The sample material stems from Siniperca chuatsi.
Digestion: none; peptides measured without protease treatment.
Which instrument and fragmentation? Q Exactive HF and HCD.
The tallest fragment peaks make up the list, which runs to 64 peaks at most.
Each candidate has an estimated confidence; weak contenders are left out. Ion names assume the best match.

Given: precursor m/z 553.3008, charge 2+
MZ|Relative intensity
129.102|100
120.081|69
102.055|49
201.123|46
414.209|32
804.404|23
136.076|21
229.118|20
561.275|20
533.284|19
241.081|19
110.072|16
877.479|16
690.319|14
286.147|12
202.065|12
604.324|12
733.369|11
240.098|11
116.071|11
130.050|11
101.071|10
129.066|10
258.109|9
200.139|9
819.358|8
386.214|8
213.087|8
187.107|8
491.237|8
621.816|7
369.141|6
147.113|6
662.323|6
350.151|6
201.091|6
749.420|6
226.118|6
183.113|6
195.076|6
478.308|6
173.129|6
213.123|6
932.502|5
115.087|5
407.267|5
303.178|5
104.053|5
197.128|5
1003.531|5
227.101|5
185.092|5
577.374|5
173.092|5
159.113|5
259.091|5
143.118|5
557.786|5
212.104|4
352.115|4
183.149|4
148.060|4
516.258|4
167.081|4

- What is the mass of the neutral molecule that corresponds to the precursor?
  It is 1104.587 Da, since (m/z − 1.00728) × 2 gives that value.

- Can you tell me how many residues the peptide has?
  Number of residues: 11.

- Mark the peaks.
  y1 +K at 147.113 | y3 +FI at 407.267 | y4 +A at 478.308 | y5 +V at 577.374 | y7 +GD at 749.420 | y9 +GA at 877.479 | b2 +VE at 229.118 | y1-H2O at 129.102 | a2 at 201.123 | int(EGA-H2O) at 240.098 | int(EGA) at 258.109 | E immonium at 102.055 | F immonium at 120.081

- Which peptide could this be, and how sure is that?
  VEGAGDVAFIK (prob. 0.99)
Further peaks fit a co-eluting peptide: REQFEEEQEAKAELQRGM [z=4] - b3 at 414.209 | y4 at 491.237 | b4 at 561.275 | y5 at 604.324 | b5 at 690.319 | y6 at 733.369 | y7 at 804.404 | y8 at 932.502 | y9 at 1003.531